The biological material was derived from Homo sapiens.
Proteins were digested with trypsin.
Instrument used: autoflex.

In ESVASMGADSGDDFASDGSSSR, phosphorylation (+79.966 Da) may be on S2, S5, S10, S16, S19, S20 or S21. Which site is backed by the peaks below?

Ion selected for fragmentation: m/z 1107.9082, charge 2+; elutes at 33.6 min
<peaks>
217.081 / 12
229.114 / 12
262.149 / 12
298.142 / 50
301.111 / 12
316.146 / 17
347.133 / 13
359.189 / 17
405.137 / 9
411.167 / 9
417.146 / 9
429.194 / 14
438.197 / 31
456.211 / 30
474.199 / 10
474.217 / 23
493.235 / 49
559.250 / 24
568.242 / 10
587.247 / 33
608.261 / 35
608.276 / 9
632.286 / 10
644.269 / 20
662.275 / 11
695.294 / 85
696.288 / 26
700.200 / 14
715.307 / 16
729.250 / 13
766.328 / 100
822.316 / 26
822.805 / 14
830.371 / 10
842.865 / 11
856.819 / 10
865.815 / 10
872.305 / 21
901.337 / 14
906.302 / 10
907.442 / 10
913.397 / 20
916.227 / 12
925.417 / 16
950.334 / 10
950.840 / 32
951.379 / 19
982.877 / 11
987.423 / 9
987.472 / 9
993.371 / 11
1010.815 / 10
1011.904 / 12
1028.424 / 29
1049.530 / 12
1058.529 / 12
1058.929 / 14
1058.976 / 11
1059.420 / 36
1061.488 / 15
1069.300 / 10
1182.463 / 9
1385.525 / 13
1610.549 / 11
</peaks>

The ion evidence from b_5 at 474.217, b_7 at 662.275 and y_16 at 1610.549 matches a modified S10 and not a modification on S5. The observation of y_7 at 695.294, y_8 at 766.328 and y_10 at 1028.424 is consistent with S10 and inconsistent with S16. ion(s): b_2 at 217.081, b_3 at 316.146 and b_5 at 474.217 | fits: S10 | does not fit: S2. So it is S10: ESVASMGADS[Phospho]GDDFASDGSSSR.

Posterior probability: 99%
Peak annotations:
262.149 → y_2
493.235 → y_5
608.261 → y_6
695.294 → y_7
766.328 → y_8
913.397 → y_9
1028.424 → y_10
1610.549 → y_16
950.334 → y_19²⁺
217.081 → b_2
316.146 → b_3
474.217 → b_5
662.275 → b_7
1182.463 → y_12-H2O
822.316 → y_17-H3PO4²⁺
906.302 → y_18-NH3²⁺
901.337 → y_19-H3PO4²⁺
298.142 → b_3-H2O
456.211 → b_5-H2O
587.247 → b_6-H2O
644.269 → b_7-H2O
715.307 → b_8-H2O